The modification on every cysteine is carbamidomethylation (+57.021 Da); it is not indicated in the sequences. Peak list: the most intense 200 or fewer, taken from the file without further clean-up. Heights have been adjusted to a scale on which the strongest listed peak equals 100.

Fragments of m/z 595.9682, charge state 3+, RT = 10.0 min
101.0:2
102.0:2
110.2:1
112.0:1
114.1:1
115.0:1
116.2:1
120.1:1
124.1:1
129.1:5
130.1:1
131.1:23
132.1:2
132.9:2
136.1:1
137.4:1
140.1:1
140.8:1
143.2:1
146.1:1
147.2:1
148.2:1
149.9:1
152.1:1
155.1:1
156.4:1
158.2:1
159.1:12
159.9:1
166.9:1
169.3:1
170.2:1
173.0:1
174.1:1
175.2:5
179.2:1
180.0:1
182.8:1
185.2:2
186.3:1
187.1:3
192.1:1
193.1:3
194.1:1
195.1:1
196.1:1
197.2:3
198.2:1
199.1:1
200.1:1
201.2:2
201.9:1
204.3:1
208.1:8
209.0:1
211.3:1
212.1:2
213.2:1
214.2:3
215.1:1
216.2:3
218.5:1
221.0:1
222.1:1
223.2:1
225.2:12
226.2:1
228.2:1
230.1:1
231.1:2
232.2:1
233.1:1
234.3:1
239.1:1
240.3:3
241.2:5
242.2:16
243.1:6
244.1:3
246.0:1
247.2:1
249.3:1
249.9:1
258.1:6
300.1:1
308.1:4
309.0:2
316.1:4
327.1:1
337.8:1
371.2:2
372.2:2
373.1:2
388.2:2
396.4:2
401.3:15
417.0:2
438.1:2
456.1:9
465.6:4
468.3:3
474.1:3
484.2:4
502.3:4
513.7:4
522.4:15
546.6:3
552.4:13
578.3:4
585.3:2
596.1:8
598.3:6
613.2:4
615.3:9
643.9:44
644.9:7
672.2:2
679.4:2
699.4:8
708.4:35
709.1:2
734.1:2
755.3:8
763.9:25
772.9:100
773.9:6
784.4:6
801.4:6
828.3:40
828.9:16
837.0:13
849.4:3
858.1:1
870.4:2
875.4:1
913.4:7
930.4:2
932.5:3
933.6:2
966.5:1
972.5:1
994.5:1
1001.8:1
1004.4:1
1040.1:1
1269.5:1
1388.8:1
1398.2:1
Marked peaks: 159.1 -> immonium W; 175.2 -> y(1); 214.2 -> a(2); 225.2 -> b(2)-NH3; 242.2 -> b(2); 308.1 -> y(5)^2; 388.2 -> y(3); 401.3 -> y(7)^2; 465.6 -> y(8)^2; 502.3 -> y(4); 522.4 -> y(9)^2; 552.4 -> y(14)-H2O^3; 598.3 -> y(5)-NH3; 615.3 -> y(5) or y(10)^2; 643.9 -> y(11)^2; 699.4 -> y(12)-H2O^2; 708.4 -> y(12)^2; 763.9 -> y(13)-H2O^2; 772.9 -> y(13)^2; 801.4 -> y(7); 828.3 -> y(14)-H2O^2 or y(14)-NH3^2; 837.0 -> y(14)^2; 930.4 -> y(8)
Rank 1: LQEEGWLEGELNGRR (very strong)
Mods: none
Calculated monoisotopic mass: 1784.8806 Da
Precursor error: +1.2 ppm
Bonds covered: 11 of 14
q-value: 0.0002
Observed mass: 1784.883 Da
Stretches of unproven order: G5-W6, G9-E10, G13-R14

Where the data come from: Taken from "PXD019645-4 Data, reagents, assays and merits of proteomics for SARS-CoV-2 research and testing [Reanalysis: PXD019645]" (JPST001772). Proteins were digested with trypsin. Tandem mass spectra were obtained on Orbitrap Fusion Lumos. MS2 resolution: low (0.5 m/z tolerance).